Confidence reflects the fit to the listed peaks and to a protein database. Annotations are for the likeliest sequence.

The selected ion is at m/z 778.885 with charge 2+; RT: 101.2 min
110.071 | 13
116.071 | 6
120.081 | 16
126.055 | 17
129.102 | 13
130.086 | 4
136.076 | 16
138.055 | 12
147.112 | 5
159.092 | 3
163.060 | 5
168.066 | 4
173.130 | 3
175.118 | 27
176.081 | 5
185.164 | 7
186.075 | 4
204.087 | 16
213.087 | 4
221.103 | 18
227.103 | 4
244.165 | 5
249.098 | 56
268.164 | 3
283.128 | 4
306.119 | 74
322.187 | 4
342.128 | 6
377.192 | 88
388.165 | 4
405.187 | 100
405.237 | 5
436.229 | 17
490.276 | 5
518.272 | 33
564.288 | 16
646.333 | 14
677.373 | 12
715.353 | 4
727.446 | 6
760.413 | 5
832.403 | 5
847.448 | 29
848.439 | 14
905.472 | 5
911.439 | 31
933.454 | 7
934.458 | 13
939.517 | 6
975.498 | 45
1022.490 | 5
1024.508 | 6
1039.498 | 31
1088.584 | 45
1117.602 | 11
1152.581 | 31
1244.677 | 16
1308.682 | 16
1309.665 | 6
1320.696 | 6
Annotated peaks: 110.07 (H immonium), 120.08 (F immonium), 175.12 (y1), 221.10 (a2), 249.10 (b2), 306.12 (b3), 322.19 (y2), 377.19 (a4), 388.17 (b4-NH3), 405.19 (b4), 436.23 (y3), 490.28 (a5), 518.27 (b5), 564.29 (y4), 646.33 (b6), 677.37 (y5), 715.35 (b7-H2O), 760.41 (y6-CH4SO), 911.44 (y7), 975.50 (y8-CH4SO), 1039.50 (y8), 1088.58 (y9-CH4SO), 1152.58 (y9), 1244.68 (y11-CH4SO), 1308.68 (y11)
Likeliest peptide: [Gln->pyro-Glu]-QHGVLQSM[Oxidation]LQNFR
Estimated probability: 0.99
PTMs: cyclisation to pyroglutamate on the N-terminus and oxidation on M8; Calculated mass: 1555.7565 Da; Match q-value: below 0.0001; From protein: G protein-regulated inducer of neurite outgrowth 3 (Gprin3, Q8BWS5); Residues: 736-748; Organism: Mus musculus; Order not fixed by the main ion series: Q1-H2, S7-M8

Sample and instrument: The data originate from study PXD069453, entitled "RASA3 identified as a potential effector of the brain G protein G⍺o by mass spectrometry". Sample from Mus musculus. Sample conditions: material: whole brain lysate immunoprecipitate; treatment: anti-Gαo IP, GTPγS; dose: 100 µM nucleotide; extract: gel plug in-gel tryptic digest. Digested with trypsin. Source instrument: Q Exactive Plus.